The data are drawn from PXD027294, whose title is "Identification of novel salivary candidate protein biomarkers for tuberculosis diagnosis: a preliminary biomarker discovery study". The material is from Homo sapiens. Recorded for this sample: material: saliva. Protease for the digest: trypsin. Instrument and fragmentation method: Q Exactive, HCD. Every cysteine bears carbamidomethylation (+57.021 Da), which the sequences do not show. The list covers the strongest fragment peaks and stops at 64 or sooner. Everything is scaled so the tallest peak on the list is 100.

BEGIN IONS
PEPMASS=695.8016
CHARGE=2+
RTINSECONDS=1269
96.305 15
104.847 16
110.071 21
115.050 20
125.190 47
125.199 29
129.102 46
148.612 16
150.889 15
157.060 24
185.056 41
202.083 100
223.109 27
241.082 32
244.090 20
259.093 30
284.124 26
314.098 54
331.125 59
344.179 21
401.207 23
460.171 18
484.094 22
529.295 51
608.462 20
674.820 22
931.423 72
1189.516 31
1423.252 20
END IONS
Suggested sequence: SNEEGSEEKGPEV
Match probability: 0.99
Other contenders: none in contention
Theoretical neutral mass: 1389.5896 Da | Share of listed intensity explained: 62% | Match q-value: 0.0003 | Protein: 14-3-3 protein sigma (SFN, P31947) | Species: Homo sapiens | Measured neutral mass: 1389.589 Da | Termini: one end was not made by the enzyme | Order not shown by the fragments: S1-N2, G5-E8, P11-V13
What each peak is: b2-NH3 (185.056), b2 (202.083), int(EE-H2O) (241.082), int(NE) (244.090), int(EE) (259.093), int(GPE) (284.124), b3-NH3 (314.098), b3 (331.125), y3 (344.179), y4 (401.207), b4 (460.171), y5 (529.295), y9 (931.423), y11 (1189.516)